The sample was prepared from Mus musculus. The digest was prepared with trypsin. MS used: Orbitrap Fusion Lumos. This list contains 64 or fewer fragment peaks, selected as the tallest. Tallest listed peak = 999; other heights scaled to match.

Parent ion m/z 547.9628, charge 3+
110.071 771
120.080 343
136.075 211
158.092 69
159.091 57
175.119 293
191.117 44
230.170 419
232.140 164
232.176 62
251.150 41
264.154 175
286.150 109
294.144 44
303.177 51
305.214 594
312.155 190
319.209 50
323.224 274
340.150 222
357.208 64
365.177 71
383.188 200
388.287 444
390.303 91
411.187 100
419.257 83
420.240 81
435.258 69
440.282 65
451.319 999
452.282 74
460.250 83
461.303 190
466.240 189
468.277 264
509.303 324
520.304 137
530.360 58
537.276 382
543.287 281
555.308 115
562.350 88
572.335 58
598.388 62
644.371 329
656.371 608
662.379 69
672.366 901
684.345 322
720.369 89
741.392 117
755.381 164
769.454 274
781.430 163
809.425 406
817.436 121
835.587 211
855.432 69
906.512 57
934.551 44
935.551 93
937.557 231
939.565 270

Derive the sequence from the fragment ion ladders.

At charge 3+, a precursor m/z of 547.9628 gives a neutral mass of 1640.867 Da.

y series, read from the C-terminus, beginning at water plus a proton (19.018):
y1 175.119: +156.101 = R
y2 232.140: +57.021 = G
y4 460.250: +228.110 = a gap consistent with D + L/I, or E + V, or M + P
y6 720.369: +260.119 = a gap consistent with L/I + M(+15.99), or P + Y
Subtracting the last y ion from MH+: 921.50 = an unassigned stretch

b-ion series, N-terminus onward, starting at 1.007 (a proton):
b1 452.282: +451.275 = F with the terminal +304.21
b2 509.303: +57.021 = G
b3 672.366: +163.063 = Y
b4 809.425: +137.059 = H

Between the cleavages of b 809.425 and y 720.369, by the precursor mass: 113.09 = L/I

So far the sequence reads [TMTpro]-FGYHL<260.119><228.110>GR, with masses in place of the unread parts. L = Leu or Ile.

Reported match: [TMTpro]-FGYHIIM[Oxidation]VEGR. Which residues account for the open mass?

IM[Oxidation] weighs 260.119, for the gap of 260.119.
VE weighs 228.111, for the gap of 228.110.
The whole peptide comes to 1640.867 Da, against 1640.867 measured.

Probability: 0.99
Peak assignments: 110.071 is H immonium; 120.080 is F immonium; 136.075 is Y immonium; 158.092 is y1-NH3; 175.119 is y1; 232.140 is y2; 305.214 is intact tag; 452.282 is b1; 460.250 is y4; 509.303 is b2; 543.287 is y5-CH4SO; 644.371 is a3; 656.371 is y6-CH4SO; 672.366 is b3; 720.369 is y6; 769.454 is y7-CH4SO; 781.430 is a4; 809.425 is b4; 906.512 is y8-CH4SO